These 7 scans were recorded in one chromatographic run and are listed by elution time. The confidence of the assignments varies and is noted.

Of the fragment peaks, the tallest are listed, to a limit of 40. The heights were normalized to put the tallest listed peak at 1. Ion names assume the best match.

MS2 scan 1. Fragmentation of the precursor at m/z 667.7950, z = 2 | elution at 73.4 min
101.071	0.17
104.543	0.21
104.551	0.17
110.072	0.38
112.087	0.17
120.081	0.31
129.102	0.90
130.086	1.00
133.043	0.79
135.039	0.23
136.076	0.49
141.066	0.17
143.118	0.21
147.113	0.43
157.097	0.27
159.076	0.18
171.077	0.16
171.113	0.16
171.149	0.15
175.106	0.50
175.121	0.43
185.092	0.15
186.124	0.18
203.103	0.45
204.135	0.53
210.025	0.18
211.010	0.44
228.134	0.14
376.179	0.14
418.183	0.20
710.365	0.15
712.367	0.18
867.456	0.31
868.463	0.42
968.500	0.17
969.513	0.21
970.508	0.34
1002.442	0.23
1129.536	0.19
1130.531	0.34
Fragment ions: -
Proposed sequence: not identified

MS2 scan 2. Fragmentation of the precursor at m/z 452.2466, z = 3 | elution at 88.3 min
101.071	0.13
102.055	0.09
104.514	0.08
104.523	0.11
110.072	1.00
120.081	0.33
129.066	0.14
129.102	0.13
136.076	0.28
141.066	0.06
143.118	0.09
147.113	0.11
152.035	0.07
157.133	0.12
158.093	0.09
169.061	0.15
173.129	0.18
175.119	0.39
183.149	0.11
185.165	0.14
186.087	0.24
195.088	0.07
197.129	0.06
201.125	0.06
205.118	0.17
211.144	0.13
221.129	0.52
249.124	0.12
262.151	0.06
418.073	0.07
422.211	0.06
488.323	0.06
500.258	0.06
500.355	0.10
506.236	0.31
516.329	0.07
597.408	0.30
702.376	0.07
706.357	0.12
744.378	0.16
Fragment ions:
110.072,imm. H
120.081,imm. F
158.093,y(1)-NH3+
175.119,y(1)+
500.355,y(4)+
506.236,b(4)+
597.408,y(5)+
Proposed sequence: RFSDHDPLLVR (favoured, 80%)

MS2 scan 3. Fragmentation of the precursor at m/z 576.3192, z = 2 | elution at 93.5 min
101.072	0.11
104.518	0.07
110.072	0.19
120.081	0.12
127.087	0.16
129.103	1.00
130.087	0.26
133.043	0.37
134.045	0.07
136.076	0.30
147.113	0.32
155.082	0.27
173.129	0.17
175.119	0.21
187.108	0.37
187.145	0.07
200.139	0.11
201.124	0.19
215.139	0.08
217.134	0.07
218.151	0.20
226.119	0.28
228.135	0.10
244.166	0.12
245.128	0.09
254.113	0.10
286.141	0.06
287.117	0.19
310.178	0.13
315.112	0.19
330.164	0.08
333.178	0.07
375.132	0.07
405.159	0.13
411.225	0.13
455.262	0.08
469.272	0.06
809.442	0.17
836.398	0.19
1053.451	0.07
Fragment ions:
129.103,y(1)-H2O+
130.087,y(1)-NH3+
136.076,imm. Y
147.113,y(1)+
187.108,a(2)+
286.141,internal DGI
310.178,y(2)+
411.225,y(3)+
469.272,y(8)++
809.442,y(7)+
Proposed sequence: DVKDGIITYK (probable, 90%)
Monoisotopic mass: 1150.6234 Da; Precursor mass error: +0.4 ppm; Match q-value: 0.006

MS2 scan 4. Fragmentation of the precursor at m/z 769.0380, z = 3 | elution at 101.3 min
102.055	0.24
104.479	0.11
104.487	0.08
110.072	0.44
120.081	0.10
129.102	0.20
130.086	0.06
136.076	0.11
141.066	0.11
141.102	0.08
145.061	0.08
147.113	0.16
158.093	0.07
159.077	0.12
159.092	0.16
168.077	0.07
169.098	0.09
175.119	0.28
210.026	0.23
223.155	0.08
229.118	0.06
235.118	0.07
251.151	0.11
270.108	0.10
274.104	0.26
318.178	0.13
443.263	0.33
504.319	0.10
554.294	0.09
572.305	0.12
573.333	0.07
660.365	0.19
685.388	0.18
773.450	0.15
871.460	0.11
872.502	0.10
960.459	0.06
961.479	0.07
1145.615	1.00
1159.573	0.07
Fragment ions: -
Proposed sequence: no confident match

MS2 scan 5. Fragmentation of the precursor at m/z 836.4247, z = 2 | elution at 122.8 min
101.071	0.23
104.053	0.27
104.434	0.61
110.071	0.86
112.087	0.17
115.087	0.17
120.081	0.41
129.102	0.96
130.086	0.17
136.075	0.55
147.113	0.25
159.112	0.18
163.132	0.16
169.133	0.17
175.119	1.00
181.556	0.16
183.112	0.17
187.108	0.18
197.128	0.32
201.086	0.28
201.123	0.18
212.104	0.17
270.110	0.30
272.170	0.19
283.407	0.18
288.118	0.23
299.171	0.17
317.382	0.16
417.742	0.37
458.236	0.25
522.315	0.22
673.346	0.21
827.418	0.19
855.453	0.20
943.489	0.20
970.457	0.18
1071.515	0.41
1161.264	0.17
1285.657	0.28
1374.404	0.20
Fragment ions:
104.053,imm. M
110.071,imm. H
112.087,imm. R-NH3
175.119,y(1)+
201.086,b(2)+
270.110,b(3)-H2O+
288.118,b(3)+
522.315,y(4)+
827.418,precursor-H2O++
855.453,y(7)+
1071.515,y(9)+
1285.657,y(11)+
Proposed sequence: AESVTIESTMTPLHR (probable, 90%)
Monoisotopic mass: 1670.8298 Da; Precursor mass error: +3.0 ppm; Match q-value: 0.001

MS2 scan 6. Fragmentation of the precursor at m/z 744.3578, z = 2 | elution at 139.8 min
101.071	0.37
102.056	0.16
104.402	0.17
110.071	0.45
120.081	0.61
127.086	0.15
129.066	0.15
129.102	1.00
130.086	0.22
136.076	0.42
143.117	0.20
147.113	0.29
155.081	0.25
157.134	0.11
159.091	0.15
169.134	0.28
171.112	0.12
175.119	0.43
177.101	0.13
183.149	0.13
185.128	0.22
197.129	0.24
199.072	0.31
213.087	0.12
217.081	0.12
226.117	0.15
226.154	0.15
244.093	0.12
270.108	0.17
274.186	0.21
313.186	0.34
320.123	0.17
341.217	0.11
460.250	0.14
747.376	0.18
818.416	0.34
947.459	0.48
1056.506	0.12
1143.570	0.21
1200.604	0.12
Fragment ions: -
Proposed sequence: no confident match

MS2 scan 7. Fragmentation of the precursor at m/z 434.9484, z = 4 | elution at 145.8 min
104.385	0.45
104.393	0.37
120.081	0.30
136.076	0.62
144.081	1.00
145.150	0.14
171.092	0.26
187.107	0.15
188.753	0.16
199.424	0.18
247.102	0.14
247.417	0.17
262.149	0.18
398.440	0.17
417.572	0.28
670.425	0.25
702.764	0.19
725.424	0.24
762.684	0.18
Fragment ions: -
Proposed sequence: not identified

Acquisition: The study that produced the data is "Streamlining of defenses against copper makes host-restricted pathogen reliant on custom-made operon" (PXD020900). Sample source (organism): Bordetella bronchiseptica. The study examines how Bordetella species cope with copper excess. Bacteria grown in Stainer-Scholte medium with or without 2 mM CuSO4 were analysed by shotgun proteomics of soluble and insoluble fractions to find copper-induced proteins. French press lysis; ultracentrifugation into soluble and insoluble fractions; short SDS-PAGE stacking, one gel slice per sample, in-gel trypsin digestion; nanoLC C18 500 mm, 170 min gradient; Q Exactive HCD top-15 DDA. The sample: material: cells; medium: Stainer-Scholte medium. The proteins had been digested by trypsin. MS used: Q Exactive.